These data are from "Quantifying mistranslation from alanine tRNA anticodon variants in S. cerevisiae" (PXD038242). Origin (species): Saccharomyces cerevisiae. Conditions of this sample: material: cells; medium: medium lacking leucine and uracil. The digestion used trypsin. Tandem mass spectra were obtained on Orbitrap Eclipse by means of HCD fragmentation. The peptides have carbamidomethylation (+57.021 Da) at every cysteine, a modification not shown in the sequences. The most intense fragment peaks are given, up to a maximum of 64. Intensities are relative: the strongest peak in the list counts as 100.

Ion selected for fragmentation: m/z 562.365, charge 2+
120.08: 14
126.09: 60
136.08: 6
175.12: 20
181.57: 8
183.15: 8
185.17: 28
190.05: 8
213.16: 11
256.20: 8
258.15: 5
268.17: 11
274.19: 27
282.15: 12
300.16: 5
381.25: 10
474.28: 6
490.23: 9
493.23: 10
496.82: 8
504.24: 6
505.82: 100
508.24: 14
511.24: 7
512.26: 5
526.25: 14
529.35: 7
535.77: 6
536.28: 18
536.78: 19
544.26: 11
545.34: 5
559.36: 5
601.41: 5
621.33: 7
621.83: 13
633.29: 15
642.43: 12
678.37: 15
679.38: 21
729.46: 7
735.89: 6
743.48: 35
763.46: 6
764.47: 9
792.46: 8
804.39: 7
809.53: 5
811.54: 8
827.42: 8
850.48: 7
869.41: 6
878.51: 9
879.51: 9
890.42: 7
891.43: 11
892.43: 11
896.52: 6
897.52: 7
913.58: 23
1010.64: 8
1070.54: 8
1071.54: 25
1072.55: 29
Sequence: LPK[Acetyl]TLK[Acetyl]LAR
How sure: highly likely
Modified residues: acetylation on K3 and acetylation on K6
Elemental formula: C52H94N14O13
Calculated mass: 1122.7125 Da
Matched intensity: 34%
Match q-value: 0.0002
Source protein: Large ribosomal subunit protein uL23 (RPL25, P04456)
Protein positions: 34-42
Neutral mass: 1122.715 Da
Stretches of unproven order: K6-A8
Annotation:
120.08: 14 "?"
126.09: 60 "imm(K(ac)-NH3)"
136.08: 6 "?"
175.12: 20 "y1"
181.57: 8 "?"
183.15: 8 "a2"
185.17: 28 "?"
190.05: 8 "?"
213.16: 11 "?"
256.20: 8 "?"
258.15: 5 "?"
268.17: 11 "?"
274.19: 27 "?"
282.15: 12 "?"
300.16: 5 "?"
381.25: 10 "b3"
474.28: 6 "?"
490.23: 9 "?"
493.23: 10 "?"
496.82: 8 "y8-H2O 2+"
504.24: 6 "?"
505.82: 100 "y8 2+"
508.24: 14 "?"
511.24: 7 "?"
512.26: 5 "?"
526.25: 14 "?"
529.35: 7 "y4"
535.77: 6 "?"
536.28: 18 "?"
536.78: 19 "?"
544.26: 11 "?"
545.34: 5 "?"
559.36: 5 "?"
601.41: 5 "?"
621.33: 7 "?"
621.83: 13 "?"
633.29: 15 "?"
642.43: 12 "y5"
678.37: 15 "?"
679.38: 21 "?"
729.46: 7 "?"
735.89: 6 "?"
743.48: 35 "y6"
763.46: 6 "?"
764.47: 9 "?"
792.46: 8 "?"
804.39: 7 "?"
809.53: 5 "?"
811.54: 8 "?"
827.42: 8 "?"
850.48: 7 "?"
869.41: 6 "?"
878.51: 9 "?"
879.51: 9 "?"
890.42: 7 "?"
891.43: 11 "?"
892.43: 11 "?"
896.52: 6 "?"
897.52: 7 "?"
913.58: 23 "y7"
1010.64: 8 "y8"
1070.54: 8 "?"
1071.54: 25 "?"
1072.55: 29 "?"